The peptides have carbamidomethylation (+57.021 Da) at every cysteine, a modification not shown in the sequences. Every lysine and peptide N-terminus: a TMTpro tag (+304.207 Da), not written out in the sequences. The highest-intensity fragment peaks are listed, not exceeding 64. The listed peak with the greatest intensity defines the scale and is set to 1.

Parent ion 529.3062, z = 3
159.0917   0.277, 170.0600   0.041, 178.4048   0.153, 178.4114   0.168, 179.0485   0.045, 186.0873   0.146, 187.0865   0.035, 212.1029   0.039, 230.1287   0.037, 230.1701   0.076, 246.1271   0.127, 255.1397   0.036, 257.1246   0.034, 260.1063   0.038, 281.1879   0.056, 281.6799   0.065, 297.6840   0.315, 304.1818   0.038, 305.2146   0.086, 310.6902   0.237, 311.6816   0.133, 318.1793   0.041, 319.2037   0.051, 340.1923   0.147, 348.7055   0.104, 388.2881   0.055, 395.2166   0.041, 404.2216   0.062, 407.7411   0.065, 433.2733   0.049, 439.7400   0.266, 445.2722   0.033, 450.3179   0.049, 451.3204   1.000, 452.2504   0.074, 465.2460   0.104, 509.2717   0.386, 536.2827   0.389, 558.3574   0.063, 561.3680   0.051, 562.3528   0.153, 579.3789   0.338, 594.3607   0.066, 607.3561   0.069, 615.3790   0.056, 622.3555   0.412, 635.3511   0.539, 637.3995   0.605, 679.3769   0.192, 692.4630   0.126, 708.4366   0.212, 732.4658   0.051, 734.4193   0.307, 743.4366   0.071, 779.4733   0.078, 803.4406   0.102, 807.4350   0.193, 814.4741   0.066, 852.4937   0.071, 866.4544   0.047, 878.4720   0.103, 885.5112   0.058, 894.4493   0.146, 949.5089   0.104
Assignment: M(+15.99)GLGQAAWK
Estimated probability: 0.99
PTMs: oxidation on M1
Molecular formula: C59[13C]14H118N14[15N]4O18S
Precursor mass error: +1.5 ppm
Intensity explained: 49%
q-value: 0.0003
Peak identities:
  159.0917 immonium W
  186.0873 int. GQ
  257.1246 int. GQA
  305.2146 whole tag
  310.6902 y2-NH3^2
  319.2037 y2^2
  445.2722 b2-CH4SO
  451.3204 y1
  452.2504 b1
  509.2717 b2
  558.3574 b3-CH4SO
  594.3607 a3
  615.3790 b4-CH4SO
  622.3555 b3
  637.3995 y2
  679.3769 b4
  708.4366 y3
  743.4366 b5-CH4SO
  779.4733 y4
  807.4350 b5
  814.4741 b6-CH4SO
  878.4720 b6
  885.5112 b7-CH4SO
  949.5089 b7

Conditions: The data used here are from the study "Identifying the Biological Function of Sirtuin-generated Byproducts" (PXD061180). Source species: Homo sapiens. Experimental condition: strain: HCT116; material: cell lysate; extract: soluble fraction after 48-58 °C heat gradient; multiplexed treatments: water control, O-acetyl-ADP-ribose, ADP-ribose, nicotinamide, NAD, AMP (1 mM each). The digesting enzyme was trypsin. For these measurements the instrument was Orbitrap Fusion Lumos and fragmentation was done by HCD.